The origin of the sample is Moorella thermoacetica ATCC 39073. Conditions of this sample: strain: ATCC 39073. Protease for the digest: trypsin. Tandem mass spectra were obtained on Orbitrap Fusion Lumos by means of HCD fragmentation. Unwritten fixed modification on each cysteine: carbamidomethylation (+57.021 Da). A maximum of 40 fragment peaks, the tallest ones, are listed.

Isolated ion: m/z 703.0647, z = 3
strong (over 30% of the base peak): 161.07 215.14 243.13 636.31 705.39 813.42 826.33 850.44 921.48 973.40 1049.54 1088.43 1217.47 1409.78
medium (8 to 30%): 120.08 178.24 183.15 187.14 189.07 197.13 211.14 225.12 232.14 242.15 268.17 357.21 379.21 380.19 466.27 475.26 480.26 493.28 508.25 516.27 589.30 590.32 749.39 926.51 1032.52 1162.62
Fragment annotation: 813.42 [y(9)] | 926.51 [y(10)] | 1409.78 [y(15)] | 705.39 [y(15)(2+)] | 215.14 [b(2)] | 357.21 [b(4)] | 197.13 [b(2)-H2O] | 268.17 [b(3)-H2O] | 187.14 [a(2)]
Peptide: ITAALEVPLSSVIGTGGSLGHK (possible)
Further peaks fit a co-eluting peptide: ELIQATIQEFGR, 2+, precursor 702.88. Ions: 232.14 [y(2)] | 243.13 [b(2)] | 379.21 [y(3)] | 508.25 [y(4)] | 636.31 [y(5)] | 749.39 [y(6)] | 850.44 [y(7)] | 921.48 [y(8)] | 1049.54 [y(9)] | 1162.62 [y(10)]